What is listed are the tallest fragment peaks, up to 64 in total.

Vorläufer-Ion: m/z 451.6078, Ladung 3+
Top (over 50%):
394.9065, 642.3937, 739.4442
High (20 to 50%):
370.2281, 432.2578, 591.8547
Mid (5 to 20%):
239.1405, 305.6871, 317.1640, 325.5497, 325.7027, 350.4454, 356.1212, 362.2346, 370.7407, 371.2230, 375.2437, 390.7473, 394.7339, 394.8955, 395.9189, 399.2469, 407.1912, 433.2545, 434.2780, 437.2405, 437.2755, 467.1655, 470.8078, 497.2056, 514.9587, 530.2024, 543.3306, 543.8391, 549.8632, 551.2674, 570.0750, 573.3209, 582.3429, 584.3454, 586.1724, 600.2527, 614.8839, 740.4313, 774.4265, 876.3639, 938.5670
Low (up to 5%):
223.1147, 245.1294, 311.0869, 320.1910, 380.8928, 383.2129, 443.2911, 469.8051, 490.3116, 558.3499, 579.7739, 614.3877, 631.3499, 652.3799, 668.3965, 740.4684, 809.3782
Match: GIPFAKPPLGSLR
Confidence in the match: very high
Mods: none | Elemental formula: C64H105N17O15 | Precursor error: +2.9 ppm | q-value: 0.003 | From protein: Carboxylesterase 1F (Ces1f, Q91WU0) | Location: 52-64 | Species: Mus musculus | Precursor neutral mass: 1351.802 Da | Stretches of unproven order: G1-I2, P8-L9, G10-R13
Identified fragments: y4 at 432.2578, y6 at 642.3937, y7 at 739.4442, y7++ at 370.2281, y8++ at 434.2780, y9 at 938.5670, y10++ at 543.3306, y11++ at 591.8547, y11+++ at 394.9065, int(PF) at 245.1294

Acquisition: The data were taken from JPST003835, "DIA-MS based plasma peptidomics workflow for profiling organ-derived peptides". The sample originates from Mus musculus. No protease step here; the peptides were measured undigested. Which instrument? timsTOF HT.